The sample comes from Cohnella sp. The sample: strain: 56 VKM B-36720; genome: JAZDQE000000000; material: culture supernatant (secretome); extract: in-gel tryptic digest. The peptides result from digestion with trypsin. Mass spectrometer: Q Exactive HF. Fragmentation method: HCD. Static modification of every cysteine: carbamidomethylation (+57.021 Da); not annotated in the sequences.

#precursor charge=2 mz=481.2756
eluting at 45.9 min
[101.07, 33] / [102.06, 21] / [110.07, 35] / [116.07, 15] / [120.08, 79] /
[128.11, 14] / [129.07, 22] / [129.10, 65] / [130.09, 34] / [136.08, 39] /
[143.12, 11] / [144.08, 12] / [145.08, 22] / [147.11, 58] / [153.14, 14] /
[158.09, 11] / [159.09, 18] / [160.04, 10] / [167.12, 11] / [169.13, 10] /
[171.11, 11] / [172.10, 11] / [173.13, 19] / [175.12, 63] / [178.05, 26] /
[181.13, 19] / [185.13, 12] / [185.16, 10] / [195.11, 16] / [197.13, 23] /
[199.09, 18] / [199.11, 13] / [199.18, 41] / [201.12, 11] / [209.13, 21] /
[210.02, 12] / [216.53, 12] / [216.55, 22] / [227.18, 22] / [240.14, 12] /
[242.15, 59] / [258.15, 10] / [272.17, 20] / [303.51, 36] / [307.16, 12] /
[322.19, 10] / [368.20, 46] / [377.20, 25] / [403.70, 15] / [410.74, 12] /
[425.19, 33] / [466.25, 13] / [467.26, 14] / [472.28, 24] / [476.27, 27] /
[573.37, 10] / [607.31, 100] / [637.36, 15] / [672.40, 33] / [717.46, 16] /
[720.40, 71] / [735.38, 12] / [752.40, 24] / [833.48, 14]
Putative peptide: GALLMVTEK
Certainty: 99%
Runners-up: n/a
Modifications: none | Theoretical neutral mass: 960.5314 Da | Error: +5.4 ppm | Share of listed intensity explained: 34% | Bond coverage: 6 of 8 | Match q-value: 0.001
Interpreted peaks:
- 607.31: y5
- 720.40: y6
- 129.10: y1-H2O
- 242.15: b3
- 147.11: y1
- 130.09: y1-NH3
- 101.07: a2
- 476.27: y4
- 377.20: y3
- 129.07: b2
- 102.06: Imm-E
- 833.48: y7
- 258.15: y2-H2O